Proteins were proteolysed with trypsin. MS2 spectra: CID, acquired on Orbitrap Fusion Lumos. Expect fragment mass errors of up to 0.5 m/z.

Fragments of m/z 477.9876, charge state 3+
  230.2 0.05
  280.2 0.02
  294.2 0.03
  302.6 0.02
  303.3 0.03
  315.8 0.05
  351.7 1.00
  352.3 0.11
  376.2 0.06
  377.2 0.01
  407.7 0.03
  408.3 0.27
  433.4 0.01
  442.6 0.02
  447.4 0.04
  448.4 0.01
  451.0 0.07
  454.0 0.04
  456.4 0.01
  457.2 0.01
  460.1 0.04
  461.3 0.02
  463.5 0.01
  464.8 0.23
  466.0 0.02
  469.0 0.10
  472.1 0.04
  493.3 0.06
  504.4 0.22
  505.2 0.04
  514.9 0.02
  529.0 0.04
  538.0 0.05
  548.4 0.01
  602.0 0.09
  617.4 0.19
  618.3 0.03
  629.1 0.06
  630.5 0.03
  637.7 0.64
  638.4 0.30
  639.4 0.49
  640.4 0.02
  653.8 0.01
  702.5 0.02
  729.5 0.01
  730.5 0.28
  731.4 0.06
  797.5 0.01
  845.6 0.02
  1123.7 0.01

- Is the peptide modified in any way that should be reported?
  Yes. To be listed: a TMT 6/10/11-plex tag on the N-terminus, a TMT 6/10/11-plex tag on K1 and a TMT 6/10/11-plex tag on K7.

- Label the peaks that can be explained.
  376.2 → y1 +K(tmt)
447.4 → y2 +A
504.4 → y3 +G
617.4 → y4 +L
730.5 → y5 +I
845.6 → y6 +D
294.2 → b1^2 +(tmt)-K(tmt)
702.5 → b2 +D
351.7 → b2^2
408.3 → b3^2 +I
464.8 → b4^2 +L
493.3 → b5^2 +G
529.0 → b6^2 +A
472.1 → parent-H2O^3
377.2 → y1 M+1
448.4 → y2 M+1
505.2 → y3 M+1
618.3 → y4 M+1
731.4 → y5 M+1

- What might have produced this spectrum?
  (tmt)-K(tmt)DILGAK(tmt) - confident

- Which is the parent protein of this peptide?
  Protein O-mannosyl-transferase TMTC3 (TMTC3, Q6ZXV5), residues 752 to 758.

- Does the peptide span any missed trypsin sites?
  1, C-terminal to K1.

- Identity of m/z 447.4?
  The peak at m/z 447.4 is y2: the last 2 residues (AK), charge 1+.

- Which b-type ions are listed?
  b1, b2, b3, b4, b5 and b6.